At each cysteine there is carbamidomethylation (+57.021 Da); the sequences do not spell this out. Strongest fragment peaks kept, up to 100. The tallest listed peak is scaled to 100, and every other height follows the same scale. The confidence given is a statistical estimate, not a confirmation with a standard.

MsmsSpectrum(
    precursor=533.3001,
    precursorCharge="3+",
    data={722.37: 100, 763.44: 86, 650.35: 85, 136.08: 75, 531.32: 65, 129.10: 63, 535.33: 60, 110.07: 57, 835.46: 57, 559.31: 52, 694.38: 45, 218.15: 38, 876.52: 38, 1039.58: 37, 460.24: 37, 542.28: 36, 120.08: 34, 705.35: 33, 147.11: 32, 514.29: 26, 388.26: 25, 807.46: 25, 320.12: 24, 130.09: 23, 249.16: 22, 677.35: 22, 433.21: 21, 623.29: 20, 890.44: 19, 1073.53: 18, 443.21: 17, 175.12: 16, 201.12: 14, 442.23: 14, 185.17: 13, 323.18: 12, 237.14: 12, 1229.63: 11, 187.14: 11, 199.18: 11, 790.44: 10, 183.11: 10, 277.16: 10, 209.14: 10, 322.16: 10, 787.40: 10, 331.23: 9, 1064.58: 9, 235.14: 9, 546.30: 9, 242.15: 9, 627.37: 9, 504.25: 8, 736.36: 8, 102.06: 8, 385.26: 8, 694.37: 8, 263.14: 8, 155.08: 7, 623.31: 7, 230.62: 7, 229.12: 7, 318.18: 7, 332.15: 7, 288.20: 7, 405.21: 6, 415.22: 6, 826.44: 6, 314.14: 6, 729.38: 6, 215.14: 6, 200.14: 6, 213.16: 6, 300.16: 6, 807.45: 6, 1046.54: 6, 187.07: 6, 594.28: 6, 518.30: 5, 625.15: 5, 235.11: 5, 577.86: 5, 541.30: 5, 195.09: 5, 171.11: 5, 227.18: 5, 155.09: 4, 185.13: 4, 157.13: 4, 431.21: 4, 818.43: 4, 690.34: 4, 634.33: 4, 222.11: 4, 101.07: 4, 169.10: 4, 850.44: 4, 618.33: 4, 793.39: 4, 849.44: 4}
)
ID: KGHHVYIIDFGLAK
Certainty: very strong, 99%
Modified residues: none | Elemental formula: C76H116N20O18 | Monoisotopic mass: 1596.8776 Da | Matched intensity: 78% | Order taken from the database: K1-H3
Assigned peaks:
110.07	imm. H
120.08	imm. F
129.10	y(1)-H2O
130.09	y(1)-NH3
136.08	imm. Y
147.11	y(1)
157.13	internal LA-CO
169.10	b(2)-NH3
171.11	internal GL
185.13	internal LA
195.09	internal GH
199.18	internal II-CO
200.14	y(2)-H2O
201.12	y(2)-NH3
209.14	internal HV-CO
218.15	y(2)
222.11	b(4)-NH3^2+
227.18	internal II
229.12	internal ID
230.62	b(4)^2+
235.14	internal VY-CO
237.14	internal HV
242.15	internal GLA
249.16	internal YI-CO
263.14	internal VY
277.16	internal YI
318.18	internal FGL
320.12	internal DFG
323.18	b(3)
331.23	y(3)
332.15	internal GHH
388.26	y(4)
431.21	internal GHHV
433.21	internal IDFG
442.23	b(4)-H2O
443.21	b(4)-NH3
460.24	b(4)
518.30	y(5)-NH3
531.32	a(5)
535.33	y(5)
541.30	b(5)-H2O
542.28	b(5)-NH3
559.31	b(5)
634.33	b(11)^2+
650.35	y(6)
694.38	a(6)
705.35	b(6)-NH3
722.37	b(6)
763.44	y(7)
807.46	a(7)
818.43	b(7)-NH3
835.46	b(7)
876.52	y(8)
1039.58	y(9)
1046.54	b(9)-NH3

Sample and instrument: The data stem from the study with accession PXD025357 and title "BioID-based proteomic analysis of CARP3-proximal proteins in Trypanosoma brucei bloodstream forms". Biological source: Trypanosoma brucei. Experimental condition: material: cells; time: bloodstream form. The enzyme used for digestion was trypsin. Instrument for these spectra: Q Exactive. Peaks come from MaxQuant's processed lists, in which most multiply charged fragments are given as 1+.